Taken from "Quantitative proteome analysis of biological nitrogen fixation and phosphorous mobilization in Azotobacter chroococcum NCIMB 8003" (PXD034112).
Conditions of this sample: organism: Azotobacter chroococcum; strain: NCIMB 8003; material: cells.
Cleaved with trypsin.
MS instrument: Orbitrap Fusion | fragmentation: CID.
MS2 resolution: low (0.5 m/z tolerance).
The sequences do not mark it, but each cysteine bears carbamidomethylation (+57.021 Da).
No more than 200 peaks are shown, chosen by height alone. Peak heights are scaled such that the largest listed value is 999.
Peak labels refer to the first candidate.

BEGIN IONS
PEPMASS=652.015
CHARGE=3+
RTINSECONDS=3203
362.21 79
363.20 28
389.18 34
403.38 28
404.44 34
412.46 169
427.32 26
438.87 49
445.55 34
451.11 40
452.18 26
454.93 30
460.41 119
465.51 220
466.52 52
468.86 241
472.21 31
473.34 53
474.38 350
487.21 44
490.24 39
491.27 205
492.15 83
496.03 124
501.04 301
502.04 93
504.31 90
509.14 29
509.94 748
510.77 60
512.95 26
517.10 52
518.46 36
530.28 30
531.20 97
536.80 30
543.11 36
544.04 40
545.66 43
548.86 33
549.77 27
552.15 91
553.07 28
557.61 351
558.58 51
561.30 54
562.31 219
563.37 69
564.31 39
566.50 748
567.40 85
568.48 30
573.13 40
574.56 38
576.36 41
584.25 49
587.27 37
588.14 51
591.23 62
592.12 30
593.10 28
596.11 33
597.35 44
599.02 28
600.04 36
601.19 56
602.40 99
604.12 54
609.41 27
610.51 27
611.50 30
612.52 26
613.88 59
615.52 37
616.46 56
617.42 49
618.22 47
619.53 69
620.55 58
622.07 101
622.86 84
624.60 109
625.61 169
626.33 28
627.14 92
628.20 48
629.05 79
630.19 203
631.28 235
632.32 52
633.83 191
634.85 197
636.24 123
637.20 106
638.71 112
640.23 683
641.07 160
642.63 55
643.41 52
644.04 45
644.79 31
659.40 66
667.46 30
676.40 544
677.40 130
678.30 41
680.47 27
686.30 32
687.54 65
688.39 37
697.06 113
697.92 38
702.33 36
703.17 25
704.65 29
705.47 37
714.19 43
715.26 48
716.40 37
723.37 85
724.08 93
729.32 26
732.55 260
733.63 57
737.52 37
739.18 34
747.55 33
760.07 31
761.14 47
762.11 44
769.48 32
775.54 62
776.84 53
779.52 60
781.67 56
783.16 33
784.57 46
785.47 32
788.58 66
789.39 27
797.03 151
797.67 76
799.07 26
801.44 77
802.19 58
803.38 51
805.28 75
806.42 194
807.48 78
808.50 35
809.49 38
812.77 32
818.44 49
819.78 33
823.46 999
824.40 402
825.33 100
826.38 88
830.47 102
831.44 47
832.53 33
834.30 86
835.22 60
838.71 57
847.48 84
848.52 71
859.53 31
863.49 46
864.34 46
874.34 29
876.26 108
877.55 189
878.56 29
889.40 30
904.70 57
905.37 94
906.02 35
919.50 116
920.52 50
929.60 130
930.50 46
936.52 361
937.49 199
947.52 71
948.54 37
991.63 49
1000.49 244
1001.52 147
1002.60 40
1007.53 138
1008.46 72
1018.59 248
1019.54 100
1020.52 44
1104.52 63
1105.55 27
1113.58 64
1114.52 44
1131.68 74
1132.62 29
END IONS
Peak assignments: y3 +TNK = 362.21, y4 +E = 491.27, y5 +A = 562.31, y6 +N = 676.40, y7 +F = 823.46, y7^2+ = 412.46, y8 +I = 936.52, y8^2+ = 468.86, y9 +A = 1007.53, y9^2+ = 504.31, y16^2+ = 877.55, b9 = 947.52, b9^2+ = 474.38, b10 +A = 1018.59, b10^2+ = 509.94, b11 +I = 1131.68, b11^2+ = 566.50, b12^2+ +F = 640.23, b13^2+ +N = 697.06, b14^2+ +A = 732.55, b15^2+ +E = 797.03, b16^2+ +T = 847.48, y7-17 = 806.42, b8-18 = 830.47, b10-18^2+ = 501.04, y3 iso1 = 363.20, y4 iso1 = 492.15, y5 iso1 = 563.37, y6 iso1 = 677.40, y7-17 iso1 = 807.48, y7 iso1 = 824.40, y8 iso1 = 937.49, b9 iso1 = 948.54, y9 iso1 = 1008.46, b10 iso1 = 1019.54, b11 iso1 = 1132.62
Suggested sequence: EAPLHVSNVAIFNAETNK
Est. probability: 99%
Chemical formula: C86H136N24O28; Explained intensity: 46%